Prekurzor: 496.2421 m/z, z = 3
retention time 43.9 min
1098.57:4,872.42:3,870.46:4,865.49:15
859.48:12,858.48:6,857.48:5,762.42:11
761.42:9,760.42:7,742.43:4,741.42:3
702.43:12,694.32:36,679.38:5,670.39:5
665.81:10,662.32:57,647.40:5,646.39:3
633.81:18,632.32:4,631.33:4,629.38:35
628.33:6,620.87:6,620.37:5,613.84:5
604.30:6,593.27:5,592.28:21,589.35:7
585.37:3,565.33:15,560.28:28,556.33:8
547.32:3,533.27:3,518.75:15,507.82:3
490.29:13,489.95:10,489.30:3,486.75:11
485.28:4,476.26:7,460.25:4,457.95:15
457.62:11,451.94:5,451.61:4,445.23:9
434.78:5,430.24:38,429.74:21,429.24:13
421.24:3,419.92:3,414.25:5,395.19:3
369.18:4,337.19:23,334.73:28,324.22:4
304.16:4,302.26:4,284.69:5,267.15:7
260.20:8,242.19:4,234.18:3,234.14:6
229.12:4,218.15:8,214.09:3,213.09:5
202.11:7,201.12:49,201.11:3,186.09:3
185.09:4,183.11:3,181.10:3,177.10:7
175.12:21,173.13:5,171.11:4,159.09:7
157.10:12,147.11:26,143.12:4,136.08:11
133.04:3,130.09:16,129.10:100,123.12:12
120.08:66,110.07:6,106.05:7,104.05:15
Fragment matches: a2 129.10; immonium F 120.08; y11-64^2 662.32; y11^2 694.32; y5^2 337.19; b10^2 592.28; y1 175.12; y10-64^2 633.81; y8^2 518.75; immonium M 104.05; b2 157.10; y8-64^2 486.75; y10^2 665.81; y7^2 445.23; b3 304.16; y7-17 872.42
Putative peptide: VGFFM[Oxidation]TDNRVER
Match probability: 0.99
Mods: oxidation on M5
Chemical formula: C64H99N19O20S
Monoisotopic mass: 1485.7034 Da
Precursor error: +0.7 ppm
Intensity explained: 38%
Backbone bonds with an ion: 8 of 11
Taxon: Ectocarpus siliculosus
Observed mass: 1485.704 Da

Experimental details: The sample was obtained from Ectocarpus siliculosus. Recorded for this sample: strain: Ec32; material: histones from isolated nuclei; extract: acid-extracted histones, SDS-PAGE gel band, protease digest. The sample was digested using trypsin. The peptide ions were fragmented by HCD; the mass spectrometer was Q Exactive HF-X.